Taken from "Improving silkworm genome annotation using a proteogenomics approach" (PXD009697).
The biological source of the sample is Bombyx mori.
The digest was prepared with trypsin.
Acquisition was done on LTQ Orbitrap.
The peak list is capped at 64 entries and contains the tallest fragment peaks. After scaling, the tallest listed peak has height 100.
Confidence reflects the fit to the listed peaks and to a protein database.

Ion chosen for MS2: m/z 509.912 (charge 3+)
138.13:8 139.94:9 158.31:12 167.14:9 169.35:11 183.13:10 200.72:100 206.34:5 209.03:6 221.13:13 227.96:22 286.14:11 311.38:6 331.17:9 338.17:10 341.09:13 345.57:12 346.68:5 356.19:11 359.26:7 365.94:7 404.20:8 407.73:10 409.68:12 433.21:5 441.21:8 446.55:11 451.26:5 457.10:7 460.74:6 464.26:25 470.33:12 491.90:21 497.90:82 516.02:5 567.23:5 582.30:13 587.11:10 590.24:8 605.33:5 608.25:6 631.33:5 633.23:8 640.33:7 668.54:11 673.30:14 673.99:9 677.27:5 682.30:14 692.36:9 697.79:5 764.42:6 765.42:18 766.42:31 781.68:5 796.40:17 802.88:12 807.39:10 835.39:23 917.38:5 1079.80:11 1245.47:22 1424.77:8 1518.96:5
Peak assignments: [(359.26, "y_3"), (605.33, "y_5"), (692.36, "y_6"), (346.68, "y_6^2"), (807.39, "y_7"), (404.20, "y_7^2"), (460.74, "y_8^2"), (608.25, "b_5"), (338.17, "y_6-17^2"), (640.33, "y_11-18^2"), (590.24, "b_5-18")]
Hits:
1. DDLTYLDSDMLVK [90%]
Formula: C66H106N14O25S; Backbone bonds with an ion: 5 of 12; Observed mass: 1526.714 Da